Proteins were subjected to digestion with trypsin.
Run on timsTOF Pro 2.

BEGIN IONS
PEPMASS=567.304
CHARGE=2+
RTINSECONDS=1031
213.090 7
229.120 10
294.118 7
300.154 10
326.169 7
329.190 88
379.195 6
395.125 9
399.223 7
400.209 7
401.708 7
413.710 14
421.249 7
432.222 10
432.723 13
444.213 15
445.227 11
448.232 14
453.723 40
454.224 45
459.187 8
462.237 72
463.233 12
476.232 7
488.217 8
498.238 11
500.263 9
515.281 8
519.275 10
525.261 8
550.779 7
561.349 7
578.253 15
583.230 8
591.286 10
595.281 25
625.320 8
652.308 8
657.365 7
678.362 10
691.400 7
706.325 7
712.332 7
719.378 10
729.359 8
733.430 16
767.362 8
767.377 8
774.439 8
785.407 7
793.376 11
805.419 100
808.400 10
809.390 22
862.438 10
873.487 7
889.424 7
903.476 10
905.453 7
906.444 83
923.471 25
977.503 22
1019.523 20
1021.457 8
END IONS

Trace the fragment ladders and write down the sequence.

The precursor's neutral mass is 1132.593 Da, given m/z 567.304 and charge 2+.

Reading the y ions from the C-terminus, with water plus a proton (19.018) as the start:
y(n) 329.190: +310.172 = a stretch of undetermined residues
y(n) 444.213: +115.023 = D
y(n) 729.359: +285.146 = a gap that could be E + R, or V + W
y(n) 923.471: +194.112 = a mass that would fit P + P
Subtract the last y ion from the whole peptide (MH+): 210.13 = a gap that could be L/I + P

The b ions, taken from the N-terminus, build up from a proton (1.007):
b(n) 561.349: +560.342 = a stretch of undetermined residues
b(n) 805.419: +244.070 = a gap that could be D + E, or M(+15.99) + P
b(n) 862.438: +57.019 = G
End of the b ladder to MH+ - H2O: 253.15 = a gap that could be P + R

Across the two ladders, b 561.349 to the complement of y 729.359: 156.10 = R
Across the two ladders, b 561.349 to the complement of y 444.213: 129.05 = E

Result: {210.13}{194.112}REDG{253.15}, incomplete where a mass is shown.

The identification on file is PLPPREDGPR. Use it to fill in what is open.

Gap 210.13 -> PL (210.137)
Gap 194.112 -> PP (194.106)
Gap 253.15 -> PR (253.154)
Total: 1132.599 Da calculated, 1132.593 Da from the precursor.

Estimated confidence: 99%
Marked peaks:
329.190 y3
413.710 y7++
444.213 y4
453.723 y8-NH3++
454.224 y8-NH3++ isotope
462.237 y8++
561.349 b5
595.281 int PPRED
712.332 y6-NH3
729.359 y6
805.419 b7
808.400 y7-H2O
809.390 y7-NH3
862.438 b8
905.453 y8-H2O
906.444 y8-NH3
923.471 y8
1019.523 y9-NH3